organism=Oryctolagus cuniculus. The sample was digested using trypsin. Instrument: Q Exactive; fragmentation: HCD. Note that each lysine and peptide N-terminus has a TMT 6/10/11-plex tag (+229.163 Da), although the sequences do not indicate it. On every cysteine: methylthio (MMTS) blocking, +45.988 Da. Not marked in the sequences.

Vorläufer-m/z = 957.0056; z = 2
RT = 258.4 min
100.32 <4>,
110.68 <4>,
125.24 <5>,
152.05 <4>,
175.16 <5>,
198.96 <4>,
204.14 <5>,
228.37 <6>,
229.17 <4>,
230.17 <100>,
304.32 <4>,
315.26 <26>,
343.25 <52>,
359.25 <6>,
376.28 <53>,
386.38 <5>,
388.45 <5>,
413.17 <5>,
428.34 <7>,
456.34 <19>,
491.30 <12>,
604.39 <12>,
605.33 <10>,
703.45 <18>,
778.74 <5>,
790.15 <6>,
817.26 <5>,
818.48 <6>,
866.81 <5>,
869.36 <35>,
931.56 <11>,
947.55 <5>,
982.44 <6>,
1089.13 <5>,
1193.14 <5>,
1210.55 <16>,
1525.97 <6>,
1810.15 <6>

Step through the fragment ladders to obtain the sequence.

The precursor, m/z 957.0056 with charge state 2+, has neutral mass 1911.997 Da.

y series, read from the C-terminus, beginning at water plus a proton (19.018):
y1 376.28: +357.26 = K(+229.16)
y2 491.30: +115.02 = D
y3 604.39: +113.09 = L/I
y4 703.45: +99.06 = V
y5 818.48: +115.03 = D
y6 931.56: +113.08 = L/I
Last y -> MH+ (whole peptide): 981.44 = a gap (residues unknown)

b ions: N-terminus first, starting mass one proton (1.007):
b1 343.25: +342.24 = L/I with the terminal +229.16
b2 456.34: +113.09 = L/I
b3 605.33: +148.99 = C(+45.99)
b5 869.36: +264.03 = tentatively C(+45.99) + D, order unknown
b6 982.44: +113.08 = L/I
b8 1210.55: +228.11 = tentatively D + L/I, or E + V, or M + P, order unknown

Sequence with mass gaps: LLC<264.03>LLDVLDK. Any L could be I.

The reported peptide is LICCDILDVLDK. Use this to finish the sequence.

The gap of 264.03 is C[+45.9877]D, calculated 264.024.
Whole peptide: calculated 1911.995 Da, measured 1911.997.

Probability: 0.99
Labelled peaks: {"230.17": "tag ion", "315.26": "a(1)", "343.25": "b(1)", "359.25": "y(1)-NH3", "376.28": "y(1)", "428.34": "a(2)", "456.34": "b(2)", "491.30": "y(2)", "604.39": "y(3)", "605.33": "b(3)", "703.45": "y(4)", "818.48": "y(5)", "869.36": "b(5)", "931.56": "y(6)", "982.44": "b(6)", "1210.55": "b(8)"}